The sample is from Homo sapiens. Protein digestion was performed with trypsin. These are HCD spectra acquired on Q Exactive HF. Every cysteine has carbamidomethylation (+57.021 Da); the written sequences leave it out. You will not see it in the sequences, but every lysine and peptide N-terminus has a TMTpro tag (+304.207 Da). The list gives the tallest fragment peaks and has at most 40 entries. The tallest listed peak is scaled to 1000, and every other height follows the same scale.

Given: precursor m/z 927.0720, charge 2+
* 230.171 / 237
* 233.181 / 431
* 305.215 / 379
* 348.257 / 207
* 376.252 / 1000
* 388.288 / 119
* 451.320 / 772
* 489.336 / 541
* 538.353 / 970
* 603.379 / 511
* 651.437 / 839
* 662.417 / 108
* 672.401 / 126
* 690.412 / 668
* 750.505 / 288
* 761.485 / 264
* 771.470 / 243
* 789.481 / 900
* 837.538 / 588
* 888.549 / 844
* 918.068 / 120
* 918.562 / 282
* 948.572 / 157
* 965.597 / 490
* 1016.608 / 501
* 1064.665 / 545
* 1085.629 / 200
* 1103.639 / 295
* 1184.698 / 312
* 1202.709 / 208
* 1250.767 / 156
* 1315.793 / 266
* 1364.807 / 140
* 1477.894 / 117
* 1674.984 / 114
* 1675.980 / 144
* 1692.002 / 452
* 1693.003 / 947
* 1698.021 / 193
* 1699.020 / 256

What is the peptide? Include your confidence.
1) ALNSVVQSVLSK, probability 0.99

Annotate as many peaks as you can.
451.320 -> y1 +K; 538.353 -> y2 +S; 651.437 -> y3 +L; 750.505 -> y4 +V; 837.538 -> y5 +S; 965.597 -> y6 +Q; 1064.665 -> y7 +V; 1250.767 -> y9 +SV; 1364.807 -> y10 +N; 1477.894 -> y11 +L; 376.252 -> b1 +A; 489.336 -> b2 +L; 603.379 -> b3 +N; 690.412 -> b4 +S; 789.481 -> b5 +V; 888.549 -> b6 +V; 1016.608 -> b7 +Q; 1103.639 -> b8 +S; 1202.709 -> b9 +V; 1315.793 -> b10 +L; 948.572 -> y6-NH3; 672.401 -> b4-H2O; 771.470 -> b5-H2O; 1085.629 -> b8-H2O; 1184.698 -> b9-H2O; 348.257 -> a1; 662.417 -> a4; 761.485 -> a5; 918.068 -> precursor-H2O^2; 918.562 -> precursor-NH3^2; 305.215 -> tag ion

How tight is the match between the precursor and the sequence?
Using the theoretical m/z of 927.0712, one obtains an error of +0.8 ppm.

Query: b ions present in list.
b1, b2, b3, b4, b5, b6, b7, b8, b9 and b10.